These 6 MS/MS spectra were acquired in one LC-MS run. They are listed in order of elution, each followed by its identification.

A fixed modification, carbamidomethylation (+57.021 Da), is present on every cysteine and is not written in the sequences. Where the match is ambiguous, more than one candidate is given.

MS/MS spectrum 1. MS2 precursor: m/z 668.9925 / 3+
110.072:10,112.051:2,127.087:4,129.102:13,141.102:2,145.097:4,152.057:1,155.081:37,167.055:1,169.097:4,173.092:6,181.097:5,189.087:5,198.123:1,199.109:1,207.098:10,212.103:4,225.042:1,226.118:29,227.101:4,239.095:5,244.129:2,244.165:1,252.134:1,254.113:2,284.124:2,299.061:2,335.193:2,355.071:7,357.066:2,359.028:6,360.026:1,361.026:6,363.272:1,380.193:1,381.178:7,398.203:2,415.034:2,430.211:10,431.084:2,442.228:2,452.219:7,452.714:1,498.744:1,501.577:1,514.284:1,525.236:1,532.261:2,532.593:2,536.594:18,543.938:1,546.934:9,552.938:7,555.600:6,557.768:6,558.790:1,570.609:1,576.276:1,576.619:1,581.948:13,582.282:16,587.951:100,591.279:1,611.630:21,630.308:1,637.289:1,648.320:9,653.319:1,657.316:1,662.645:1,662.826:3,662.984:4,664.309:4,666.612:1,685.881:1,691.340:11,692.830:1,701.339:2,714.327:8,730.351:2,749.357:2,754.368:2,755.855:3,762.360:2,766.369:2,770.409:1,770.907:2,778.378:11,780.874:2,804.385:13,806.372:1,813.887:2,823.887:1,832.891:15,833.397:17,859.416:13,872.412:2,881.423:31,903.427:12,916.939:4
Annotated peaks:
ion	m/z
y2 +TS	207.098
y3 +K	335.193
y6 +PTD	648.320
y7 +N	762.360
y8 +P	859.416
y8 2+	430.211
y9 2+ +H	498.744
y13 2+	662.826
y14 2+ +G	691.340
y15 2+ +E	755.855
y16 2+ +P	804.385
y17 2+ +G	832.891
y18 2+ +P	881.423
y18 3+	587.951
y19 2+ +A	916.939
y19 3+	611.630
b2 +AT	173.092
b3 +A	244.129
b5 +PG	398.203
b17 2+	778.378
y2-H2O	189.087
y6-H2O	630.308
y17-H2O 2+	823.887
y18-H2O 2+	872.412
b2-H2O	155.081
b3-H2O	226.118
b5-H2O	380.193
a2	145.097
parent-H2O 3+	662.984
internal PGP	252.134
internal GPE	284.124
internal PGPE	381.178
internal PTDK	442.228
Imm-H	110.072
y17 2+ iso1	833.397
Best hit: ATAPGPEGGGTLHPNPTDKTS, very high

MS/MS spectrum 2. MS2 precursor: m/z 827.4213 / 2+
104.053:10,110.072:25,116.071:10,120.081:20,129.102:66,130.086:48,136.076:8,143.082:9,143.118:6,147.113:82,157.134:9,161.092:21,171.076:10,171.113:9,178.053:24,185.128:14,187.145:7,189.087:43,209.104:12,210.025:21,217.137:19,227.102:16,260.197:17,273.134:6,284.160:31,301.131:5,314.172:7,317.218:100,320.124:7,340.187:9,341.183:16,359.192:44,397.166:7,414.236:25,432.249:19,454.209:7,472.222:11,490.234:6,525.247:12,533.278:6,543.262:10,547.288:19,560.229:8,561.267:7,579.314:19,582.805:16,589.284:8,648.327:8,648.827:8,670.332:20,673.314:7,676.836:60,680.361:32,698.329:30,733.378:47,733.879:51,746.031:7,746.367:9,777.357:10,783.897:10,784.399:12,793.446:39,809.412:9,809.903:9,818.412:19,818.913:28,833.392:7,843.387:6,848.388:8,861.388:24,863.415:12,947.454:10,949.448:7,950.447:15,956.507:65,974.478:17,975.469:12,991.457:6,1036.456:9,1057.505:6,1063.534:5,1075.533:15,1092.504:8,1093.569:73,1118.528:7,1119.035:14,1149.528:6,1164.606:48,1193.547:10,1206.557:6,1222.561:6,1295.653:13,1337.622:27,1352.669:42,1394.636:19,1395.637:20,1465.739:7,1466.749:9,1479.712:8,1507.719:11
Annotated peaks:
ion	m/z
y1 +K	147.113
y2 +L	260.197
y3 +G	317.218
y4 +D	432.249
y5 +F	579.314
y6 +T	680.361
y7 +L	793.446
y8 +Y	956.507
y9 +H	1093.569
y9 2+	547.288
y10 +A	1164.606
y10 2+	582.805
y11 +M	1295.653
y11 2+	648.327
y12 +G	1352.669
y12 2+	676.836
y13 +I	1465.739
y13 2+	733.378
y14 2+ +T	783.897
b2 +ST	189.087
b4 +IG	359.192
b5 +M	490.234
b6 +A	561.267
b7 +H	698.329
b8 +Y	861.388
b9 +L	974.478
b10 +T	1075.533
b12 +FD	1337.622
b13 +G	1394.636
b14 +L	1507.719
y1-H2O	129.102
y1-NH3	130.086
y4-H2O	414.236
b2-H2O	171.076
b3-H2O	284.160
b4-H2O	341.183
b5-H2O	472.222
b6-H2O	543.262
b8-H2O	843.387
b10-H2O	1057.505
a2	161.092
a6	533.278
a7	670.332
a8	833.392
parent-H2O 2+	818.412
parent-NH3 2+	818.913
internal IG-CO	143.118
internal IG	171.113
internal AH	209.104
internal HY-CO	273.134
internal HY	301.131
internal FDG	320.124
internal GMAH	397.166
Imm-M	104.053
Imm-H	110.072
Imm-F	120.081
Imm-Y	136.076
y11 2+ iso1	648.827
y13 2+ iso1	733.879
y14 2+ iso1	784.399
b13 iso1	1395.637
y13 iso1	1466.749
Best hit: STIGMAHYLTFDGLK, very high

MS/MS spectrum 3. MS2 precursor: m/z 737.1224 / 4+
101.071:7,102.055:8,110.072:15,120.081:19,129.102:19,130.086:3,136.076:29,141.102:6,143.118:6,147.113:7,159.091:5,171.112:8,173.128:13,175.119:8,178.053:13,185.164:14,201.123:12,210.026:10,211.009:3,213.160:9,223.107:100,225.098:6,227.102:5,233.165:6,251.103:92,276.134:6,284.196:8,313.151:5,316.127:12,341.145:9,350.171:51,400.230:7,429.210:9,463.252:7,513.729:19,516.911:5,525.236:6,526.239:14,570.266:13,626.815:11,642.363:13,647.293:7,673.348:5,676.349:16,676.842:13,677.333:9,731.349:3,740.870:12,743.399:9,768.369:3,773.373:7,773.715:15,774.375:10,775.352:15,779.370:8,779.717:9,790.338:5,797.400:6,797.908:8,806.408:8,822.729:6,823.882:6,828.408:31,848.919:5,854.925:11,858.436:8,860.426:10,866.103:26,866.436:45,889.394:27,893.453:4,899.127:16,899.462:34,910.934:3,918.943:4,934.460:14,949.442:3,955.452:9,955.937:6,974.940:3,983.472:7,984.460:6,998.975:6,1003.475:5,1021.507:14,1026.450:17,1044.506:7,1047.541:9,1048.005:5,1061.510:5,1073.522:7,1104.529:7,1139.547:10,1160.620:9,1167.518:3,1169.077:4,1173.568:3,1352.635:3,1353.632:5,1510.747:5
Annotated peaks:
ion	m/z
y1 +R	175.119
y4 +PGA	400.230
y6 +CS	647.293
y8 +GA	775.352
y9 +N	889.394
y10 +H	1026.450
y10 2+	513.729
y11 +L	1139.547
y11 2+	570.266
y12 2+ +I	626.815
y13 2+ +V	676.349
y14 2+ +E	740.870
y16 2+ +DL	854.925
y18 2+ +EQ	983.472
y22 3+	828.408
y23 3+ +L	866.103
y24 3+ +V	899.127
b2 +SY	251.103
b3 +V	350.171
b4 +L	463.252
b11	1352.635
a2	223.107
internal VL-CO	185.164
internal VL	213.160
internal FQ	276.134
internal SPGA	313.151
Imm-Q	101.071
Imm-E	102.055
Imm-H	110.072
Imm-F	120.081
Imm-Y	136.076
y23 3+ iso1	866.436
y24 3+ iso1	899.462
Best hit: SYVLFQNKEQDLEVILHNGACSPGAR, very high

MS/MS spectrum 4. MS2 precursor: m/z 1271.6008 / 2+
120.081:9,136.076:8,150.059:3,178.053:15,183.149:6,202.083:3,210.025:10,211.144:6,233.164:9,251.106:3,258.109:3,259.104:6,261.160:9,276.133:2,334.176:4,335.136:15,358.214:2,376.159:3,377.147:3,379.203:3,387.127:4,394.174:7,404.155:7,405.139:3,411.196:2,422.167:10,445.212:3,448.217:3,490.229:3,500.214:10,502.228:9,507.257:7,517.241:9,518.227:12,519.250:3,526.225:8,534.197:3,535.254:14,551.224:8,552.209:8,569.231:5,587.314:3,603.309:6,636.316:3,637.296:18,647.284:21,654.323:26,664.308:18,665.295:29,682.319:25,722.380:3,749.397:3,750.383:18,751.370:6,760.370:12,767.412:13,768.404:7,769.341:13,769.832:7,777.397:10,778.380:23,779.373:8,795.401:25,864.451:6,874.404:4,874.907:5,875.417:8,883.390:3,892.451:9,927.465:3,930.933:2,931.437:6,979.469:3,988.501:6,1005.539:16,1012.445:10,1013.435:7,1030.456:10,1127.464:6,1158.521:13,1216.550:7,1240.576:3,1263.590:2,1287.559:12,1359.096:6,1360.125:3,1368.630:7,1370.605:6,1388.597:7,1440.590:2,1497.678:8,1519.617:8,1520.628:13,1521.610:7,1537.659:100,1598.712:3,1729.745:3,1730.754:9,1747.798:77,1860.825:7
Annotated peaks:
ion	m/z
y1 +M	150.059
y2 +T	251.106
y8	1012.445
y9 +D	1127.464
y12 +GQQ	1440.590
y13 +P	1537.659
y13 2+	769.341
y15 +PI	1747.798
y15 2+	874.404
y16 2+ +I	930.933
b2 +FL	261.160
b5 +SNG	519.250
b6 +Y	682.319
b7 +I	795.401
b8 +P	892.451
b9 +I	1005.539
y13-NH3	1520.628
y15-NH3	1730.754
b4-NH3	445.212
b5-NH3	502.228
b6-H2O	664.308
b6-NH3	665.295
b7-H2O	777.397
b7-NH3	778.380
b8-NH3	875.417
b9-NH3	988.501
a2	233.164
a6	654.323
a7	767.412
internal IP-CO	183.149
internal SN	202.083
internal IP	211.144
internal QE	258.109
internal SNG	259.104
internal FQ	276.133
internal GYI	334.176
internal NGY	335.136
internal DNF	377.147
internal PGQQ	411.196
internal SNGY	422.167
internal NGYI	448.217
internal PGQQD	526.225
Imm-F	120.081
Imm-Y	136.076
y15 2+ iso1	874.907
Best hit: FLSNGYIPIPGQQDKDNFQETM, very high

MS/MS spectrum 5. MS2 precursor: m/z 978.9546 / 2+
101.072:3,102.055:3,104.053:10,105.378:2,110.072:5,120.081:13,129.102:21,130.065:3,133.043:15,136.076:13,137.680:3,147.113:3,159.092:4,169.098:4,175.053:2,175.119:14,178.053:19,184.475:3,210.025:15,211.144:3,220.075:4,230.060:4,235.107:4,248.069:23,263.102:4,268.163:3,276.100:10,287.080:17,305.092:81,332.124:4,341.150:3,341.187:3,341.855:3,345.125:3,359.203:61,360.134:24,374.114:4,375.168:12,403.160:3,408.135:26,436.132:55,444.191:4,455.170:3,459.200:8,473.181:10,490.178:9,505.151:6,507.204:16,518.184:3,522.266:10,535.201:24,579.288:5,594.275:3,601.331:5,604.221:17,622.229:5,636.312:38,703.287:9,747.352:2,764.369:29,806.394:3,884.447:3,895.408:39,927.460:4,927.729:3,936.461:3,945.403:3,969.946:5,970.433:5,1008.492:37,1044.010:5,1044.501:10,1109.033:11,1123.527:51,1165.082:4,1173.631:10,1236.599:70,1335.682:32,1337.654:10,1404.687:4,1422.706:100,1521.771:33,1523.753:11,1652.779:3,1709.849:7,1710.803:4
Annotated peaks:
ion	m/z
y1 +R	175.119
y3 +PS	359.203
y4 +Y	522.266
y5 +G	579.288
y6 +G	636.312
y7 +Q	764.369
y8 +M	895.408
y9 +L	1008.492
y10 +D	1123.527
y11 +L	1236.599
y12 +V	1335.682
y13 +S	1422.706
y14 +V	1521.771
y16 +GM	1709.849
b2 +CS	248.069
b3 +G	305.092
b4 +M	436.132
b5 +V	535.201
b6 +S	622.229
y13-H2O	1404.687
b2-H2O	230.060
b3-H2O	287.080
b6-H2O	604.221
b7-H2O	703.287
a1	133.043
a2	220.075
a4	408.135
a5	507.204
parent-H2O 2+	969.946
parent-NH3 2+	970.433
internal SGM	276.100
internal SGMV	375.168
Imm-Q	101.072
Imm-M	104.053
Imm-Y	136.076
Best hit: CSGMVSVLDLMQGGYPSR, very high

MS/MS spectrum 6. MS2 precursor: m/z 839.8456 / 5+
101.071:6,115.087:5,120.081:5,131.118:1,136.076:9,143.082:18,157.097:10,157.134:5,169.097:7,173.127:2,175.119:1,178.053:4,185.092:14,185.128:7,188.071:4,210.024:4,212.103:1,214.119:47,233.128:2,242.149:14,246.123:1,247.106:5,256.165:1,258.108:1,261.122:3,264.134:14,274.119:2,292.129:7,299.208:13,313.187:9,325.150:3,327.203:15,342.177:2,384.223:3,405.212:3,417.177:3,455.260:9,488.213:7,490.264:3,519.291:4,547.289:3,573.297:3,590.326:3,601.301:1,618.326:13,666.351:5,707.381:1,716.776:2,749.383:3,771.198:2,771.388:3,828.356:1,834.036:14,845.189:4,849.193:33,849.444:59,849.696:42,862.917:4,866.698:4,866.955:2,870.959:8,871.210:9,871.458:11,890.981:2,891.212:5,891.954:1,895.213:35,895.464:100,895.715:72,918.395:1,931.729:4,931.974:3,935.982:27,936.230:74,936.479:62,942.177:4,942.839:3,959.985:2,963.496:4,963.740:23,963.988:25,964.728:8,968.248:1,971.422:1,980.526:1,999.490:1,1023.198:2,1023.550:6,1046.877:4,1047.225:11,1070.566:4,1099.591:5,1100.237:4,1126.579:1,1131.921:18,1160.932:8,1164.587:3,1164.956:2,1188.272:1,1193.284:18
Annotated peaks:
ion	m/z
y25 3+	942.177
y26 3+ +D	980.526
y27 3+ +Q	1023.198
y28 3+ +A	1046.877
y29 3+ +A	1070.566
y30 3+ +S	1099.591
y31 3+ +P	1131.921
y32 3+ +S	1160.932
y33 3+ +P	1193.284
b2 +AA	143.082
b3 +A	214.119
b4 +L	327.203
b5 +Q	455.260
b6 +Y	618.326
b6-NH3	601.301
a2	115.087
a4	299.208
a6	590.326
Imm-Q	101.071
Imm-F	120.081
Imm-Y	136.076
Best hit: AAALQYPSPSAAQDMVERVKELGHSTQQFRRVLGQLAAA, high

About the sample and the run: Taxonomy: Homo sapiens. Adenoviral p130Cas WT/15F overexpression in HUVECs, anti-p130Cas or IgG immunoprecipitation, on-bead trypsin elution, C18 StageTip; nanoLC (40 min C18 gradient) Q Exactive positive DDA top12, MaxQuant label-free quantification. The sample: strain: HUVEC; material: endothelial cell lysate immunoprecipitate; treatment: untreated; time: 0 min; method: nanoLC-MS/MS Q Exactive, label-free DDA. Fragmentation was carried out by HCD.